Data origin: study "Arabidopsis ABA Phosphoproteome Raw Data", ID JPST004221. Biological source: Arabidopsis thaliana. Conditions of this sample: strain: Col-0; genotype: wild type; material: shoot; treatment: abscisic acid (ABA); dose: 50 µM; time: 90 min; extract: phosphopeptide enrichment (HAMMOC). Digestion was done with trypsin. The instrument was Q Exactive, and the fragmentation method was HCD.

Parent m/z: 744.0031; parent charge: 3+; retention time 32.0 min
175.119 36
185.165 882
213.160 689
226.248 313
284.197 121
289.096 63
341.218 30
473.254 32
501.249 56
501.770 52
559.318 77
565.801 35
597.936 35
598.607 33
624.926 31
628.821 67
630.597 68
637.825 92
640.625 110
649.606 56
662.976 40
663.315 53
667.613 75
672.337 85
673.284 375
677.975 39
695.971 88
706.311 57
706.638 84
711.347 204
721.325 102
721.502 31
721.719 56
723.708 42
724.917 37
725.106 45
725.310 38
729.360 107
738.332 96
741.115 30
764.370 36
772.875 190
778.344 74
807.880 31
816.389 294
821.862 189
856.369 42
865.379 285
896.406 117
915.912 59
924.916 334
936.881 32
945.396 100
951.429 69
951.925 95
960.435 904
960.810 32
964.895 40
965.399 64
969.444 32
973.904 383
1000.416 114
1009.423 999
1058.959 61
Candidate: IVAGC[Carbamidomethyl]SSNS[Phospho]GSQGTERPSVTR
Chance of being right: 60%
Not ruled out: IVAGC[Carbamidomethyl]SSNSGS[Phospho]QGTERPSVTR - 40%
Localization is not certain.
From protein: Ninja-family protein AFP2 (AFP2, Q9LMX5)
Neutral mass: 2228.987 Da
Explained peaks, assuming the first:
175.119 36 y1
185.165 882 a2
213.160 689 b2
226.248 313 none
284.197 121 b3
289.096 63 internal AGC[Carbamidomethyl]
341.218 30 b4
473.254 32 y8++
501.249 56 b5
501.770 52 y9++
559.318 77 y5
565.801 35 y10++
597.936 35 none
598.607 33 none
624.926 31 none
628.821 67 y12-H2O++
630.597 68 none
637.825 92 y12++
640.625 110 none
649.606 56 y18+++
662.976 40 none
663.315 53 none
667.613 75 none
672.337 85 y13-H3PO4++
673.284 375 y19+++
677.975 39 none
695.971 88 none
706.311 57 y20+++
706.638 84 none
711.347 204 p-H3PO4+++
721.325 102 y13++
721.502 31 none
721.719 56 none
723.708 42 none
724.917 37 none
725.106 45 none
725.310 38 none
729.360 107 y14-H3PO4++
738.332 96 p-NH3+++
741.115 30 none
764.370 36 none
772.875 190 y15-H3PO4++
778.344 74 y14++
807.880 31 none
816.389 294 y16-H3PO4++
821.862 189 y15++
856.369 42 y16-H2O++
865.379 285 y16++
896.406 117 y17-H3PO4++
915.912 59 none
924.916 334 y18-H3PO4++
936.881 32 y17-NH3++
945.396 100 y17++
951.429 69 none
951.925 95 none
960.435 904 y19-H3PO4++
960.810 32 none
964.895 40 y18-H2O++
965.399 64 y18-NH3++
969.444 32 none
973.904 383 y18++
1000.416 114 y19-H2O++
1009.423 999 y19++
1058.959 61 y20++